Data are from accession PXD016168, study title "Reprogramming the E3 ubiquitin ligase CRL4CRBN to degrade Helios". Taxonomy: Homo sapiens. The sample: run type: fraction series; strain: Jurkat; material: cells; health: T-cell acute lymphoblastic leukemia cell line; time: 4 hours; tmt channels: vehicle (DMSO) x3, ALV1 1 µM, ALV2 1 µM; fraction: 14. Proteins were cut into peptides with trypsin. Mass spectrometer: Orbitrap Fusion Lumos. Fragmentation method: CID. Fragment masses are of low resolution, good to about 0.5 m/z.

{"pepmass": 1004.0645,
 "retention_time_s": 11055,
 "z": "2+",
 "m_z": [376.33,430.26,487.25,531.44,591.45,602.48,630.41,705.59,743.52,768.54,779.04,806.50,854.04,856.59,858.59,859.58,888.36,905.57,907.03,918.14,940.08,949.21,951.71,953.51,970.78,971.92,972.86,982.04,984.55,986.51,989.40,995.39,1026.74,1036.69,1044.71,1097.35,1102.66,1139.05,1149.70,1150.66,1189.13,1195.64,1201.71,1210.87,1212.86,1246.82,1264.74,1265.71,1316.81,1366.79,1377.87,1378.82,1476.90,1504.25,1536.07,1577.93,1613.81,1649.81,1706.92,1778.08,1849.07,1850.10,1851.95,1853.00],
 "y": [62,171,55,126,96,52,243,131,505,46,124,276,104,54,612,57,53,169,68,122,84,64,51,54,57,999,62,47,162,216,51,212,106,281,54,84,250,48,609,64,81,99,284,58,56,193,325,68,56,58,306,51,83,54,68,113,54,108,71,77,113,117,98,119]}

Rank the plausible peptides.
[TMT6plex]-AETVLDLMVTNSQK[TMT6plex]
Assignment confidence: secure
Other candidates: none

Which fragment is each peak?
858.59 [b6]; 1149.70 [y8]; 743.52 [b5]; 1264.74 [y9]; 1377.87 [y10]; 1201.71 [b9]; 1036.69 [y7]; 806.50 [y5]; 1102.66 [b8]; 630.41 [b4]; 995.39 [precursor-H2O++]; 430.26 [b2]; 905.57 [y6]; 705.59 [y4]; 531.44 [b3]; 1577.93 [y12]; 854.04 [y13++]; 591.45 [y3]; 1476.90 [y11]; 1706.92 [y13]; 1265.71 [y9 13C]; 1150.66 [y8 13C]; 376.33 [y1]; 859.58 [b6 13C]; 1613.81 [b13-H2O]; 953.51 [b7-H2O]; 602.48 [a4]; 1378.82 [y10 13C]

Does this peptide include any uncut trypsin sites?
No site was missed.